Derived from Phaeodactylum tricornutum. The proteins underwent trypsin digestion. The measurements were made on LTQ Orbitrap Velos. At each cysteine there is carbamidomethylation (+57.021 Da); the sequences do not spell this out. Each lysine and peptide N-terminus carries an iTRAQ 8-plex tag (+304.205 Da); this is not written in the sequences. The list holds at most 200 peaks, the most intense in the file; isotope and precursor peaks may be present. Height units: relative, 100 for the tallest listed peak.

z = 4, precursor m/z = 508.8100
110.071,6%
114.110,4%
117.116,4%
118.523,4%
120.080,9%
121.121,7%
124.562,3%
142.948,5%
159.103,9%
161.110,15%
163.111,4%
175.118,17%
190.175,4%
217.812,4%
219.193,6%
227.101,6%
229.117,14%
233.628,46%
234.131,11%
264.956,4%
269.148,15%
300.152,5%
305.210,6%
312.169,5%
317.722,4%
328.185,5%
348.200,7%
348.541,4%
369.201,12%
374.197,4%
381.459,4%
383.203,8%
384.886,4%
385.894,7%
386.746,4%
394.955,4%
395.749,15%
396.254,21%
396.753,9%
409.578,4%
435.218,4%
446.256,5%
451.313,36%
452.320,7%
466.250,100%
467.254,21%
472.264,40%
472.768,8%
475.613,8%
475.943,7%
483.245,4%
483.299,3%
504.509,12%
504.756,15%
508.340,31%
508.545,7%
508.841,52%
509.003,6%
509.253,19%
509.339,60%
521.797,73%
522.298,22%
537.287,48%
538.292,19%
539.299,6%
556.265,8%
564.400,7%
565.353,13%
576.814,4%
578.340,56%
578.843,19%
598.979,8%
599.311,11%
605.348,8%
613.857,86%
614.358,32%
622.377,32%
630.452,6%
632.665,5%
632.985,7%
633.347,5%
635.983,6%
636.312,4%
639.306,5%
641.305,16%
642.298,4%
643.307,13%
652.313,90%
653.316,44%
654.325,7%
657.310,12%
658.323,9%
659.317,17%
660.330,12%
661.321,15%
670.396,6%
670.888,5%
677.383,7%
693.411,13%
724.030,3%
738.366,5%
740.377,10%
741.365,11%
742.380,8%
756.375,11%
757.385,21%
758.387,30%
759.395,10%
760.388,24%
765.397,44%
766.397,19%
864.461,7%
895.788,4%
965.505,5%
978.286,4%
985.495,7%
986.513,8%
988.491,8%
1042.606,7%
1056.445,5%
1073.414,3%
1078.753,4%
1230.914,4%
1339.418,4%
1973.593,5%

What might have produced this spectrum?
RGDPNVVIALAGNK (confidence 99%)

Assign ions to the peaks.
451.31 [y1 +K] | 565.35 [y2 +N] | 622.38 [y3 +G] | 693.41 [y4 +A] | 633.35 [b3 +RGD] | 472.26 [b6++ +PNV] | 1042.61 [b7 +V] | 521.80 [b7++] | 578.34 [b8++ +I] | 613.86 [b9++ +A] | 670.40 [b10++ +L] | 605.35 [y3-NH3] | 305.21 [whole tag] | 114.11 [tag reporter] | 117.12 [tag reporter] | 121.12 [tag reporter] | 452.32 [y1 isotope] | 472.77 [b6++ isotope] | 522.30 [b7++ isotope] | 578.84 [b8++ isotope] | 614.36 [b9++ isotope]

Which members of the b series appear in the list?
b3, b6, b7, b8, b9 and b10.

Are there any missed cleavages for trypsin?
The enzyme failed to cut after R1, giving a count of 1.

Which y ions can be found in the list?
y1, y2, y3 and y4.